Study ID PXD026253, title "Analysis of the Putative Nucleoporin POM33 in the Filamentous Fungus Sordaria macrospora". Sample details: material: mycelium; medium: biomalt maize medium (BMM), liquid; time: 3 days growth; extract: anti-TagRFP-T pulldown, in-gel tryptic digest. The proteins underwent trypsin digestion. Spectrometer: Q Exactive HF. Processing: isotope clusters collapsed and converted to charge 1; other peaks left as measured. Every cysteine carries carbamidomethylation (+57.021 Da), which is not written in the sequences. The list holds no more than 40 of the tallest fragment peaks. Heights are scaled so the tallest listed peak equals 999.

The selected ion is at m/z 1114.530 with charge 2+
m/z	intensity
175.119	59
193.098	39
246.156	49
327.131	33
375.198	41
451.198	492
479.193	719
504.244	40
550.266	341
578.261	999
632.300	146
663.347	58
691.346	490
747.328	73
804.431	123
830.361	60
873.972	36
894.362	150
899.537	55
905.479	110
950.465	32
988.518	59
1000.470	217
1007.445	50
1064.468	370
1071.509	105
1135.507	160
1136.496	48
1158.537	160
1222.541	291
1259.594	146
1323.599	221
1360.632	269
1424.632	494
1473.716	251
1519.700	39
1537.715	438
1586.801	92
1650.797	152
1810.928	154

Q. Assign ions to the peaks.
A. 175.119: y1 +R, 246.156: y2 +A, 375.198: y3 +E, 504.244: y4 +E, 632.300: y5 +Q, 747.328: y6 +D, 894.362: y7 +M(+15.99), 1007.445: y8 +I, 1064.468: y9 +G, 1135.507: y10 +A, 1222.541: y11 +S, 1424.632: y13 +TT, 1537.715: y14 +L, 1650.797: y15 +I, 479.193: b4, 578.261: b5 +V, 691.346: b6 +I, 804.431: b7 +L, 905.479: b8 +T, 830.361: y7-CH4SO, 1000.470: y9-CH4SO, 1071.509: y10-CH4SO, 1158.537: y11-CH4SO, 1259.594: y12-CH4SO, 1360.632: y13-CH4SO, 1473.716: y14-CH4SO, 1519.700: y14-H2O, 1586.801: y15-CH4SO, 988.518: b9-H2O, 451.198: a4, 550.266: a5, 663.347: a6

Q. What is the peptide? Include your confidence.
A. (-17.03)-QFGYVILTTSAGIM(+15.99)DQEEAR, probability 99%

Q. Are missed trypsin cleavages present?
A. Missed sites: 0.

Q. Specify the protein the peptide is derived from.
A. 40S ribosomal protein S22 (SMACR_02193, A0A8S8ZTY7), residues 98 to 117.

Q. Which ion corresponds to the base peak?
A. m/z 578.261 represents b5, namely the first 5 residues (QFGYV), charge 1+.